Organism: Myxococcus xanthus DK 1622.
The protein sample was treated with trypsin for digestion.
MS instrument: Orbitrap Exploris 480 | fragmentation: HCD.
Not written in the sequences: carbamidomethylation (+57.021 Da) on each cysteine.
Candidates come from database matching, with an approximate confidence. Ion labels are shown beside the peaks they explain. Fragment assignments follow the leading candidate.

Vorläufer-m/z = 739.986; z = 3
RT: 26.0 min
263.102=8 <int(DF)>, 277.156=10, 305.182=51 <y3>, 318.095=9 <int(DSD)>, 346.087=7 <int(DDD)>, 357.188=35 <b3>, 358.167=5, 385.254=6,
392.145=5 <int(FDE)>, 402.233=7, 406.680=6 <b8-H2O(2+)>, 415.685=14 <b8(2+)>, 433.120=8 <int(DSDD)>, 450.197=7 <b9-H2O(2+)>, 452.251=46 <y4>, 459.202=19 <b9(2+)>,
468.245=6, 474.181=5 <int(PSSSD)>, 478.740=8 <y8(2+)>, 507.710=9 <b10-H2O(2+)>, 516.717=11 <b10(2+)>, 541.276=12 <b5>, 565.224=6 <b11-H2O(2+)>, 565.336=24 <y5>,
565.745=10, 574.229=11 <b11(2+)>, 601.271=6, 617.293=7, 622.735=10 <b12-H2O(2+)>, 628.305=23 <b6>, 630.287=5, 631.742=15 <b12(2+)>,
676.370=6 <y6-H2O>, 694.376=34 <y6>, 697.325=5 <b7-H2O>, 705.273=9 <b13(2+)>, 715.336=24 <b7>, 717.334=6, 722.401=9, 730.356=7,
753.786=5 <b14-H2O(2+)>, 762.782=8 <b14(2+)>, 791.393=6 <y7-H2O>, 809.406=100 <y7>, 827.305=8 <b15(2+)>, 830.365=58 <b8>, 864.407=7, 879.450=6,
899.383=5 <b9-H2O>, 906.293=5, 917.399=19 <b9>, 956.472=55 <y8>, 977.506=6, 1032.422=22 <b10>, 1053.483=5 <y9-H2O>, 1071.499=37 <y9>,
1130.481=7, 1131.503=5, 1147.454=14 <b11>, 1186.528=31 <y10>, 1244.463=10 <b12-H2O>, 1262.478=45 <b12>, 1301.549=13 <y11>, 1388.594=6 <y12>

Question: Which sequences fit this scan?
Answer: AERPSSSDSDDDFDELFGTK
How sure: 0.99

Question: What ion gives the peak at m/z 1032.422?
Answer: Ion: b10. m/z: 1032.422. Corresponds to the first 10 residues (AERPSSSDSD), charge 1+.

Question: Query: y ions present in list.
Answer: y3, y4, y5, y6, y7, y8, y9, y10, y11 and y12.

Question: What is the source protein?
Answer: Adventurous gliding motility protein AgmX (agmX, Q1D2V2), residues 536 to 555.

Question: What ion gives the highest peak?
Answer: It is y7 at m/z 809.406: the last 7 residues (DELFGTK), charge 1+.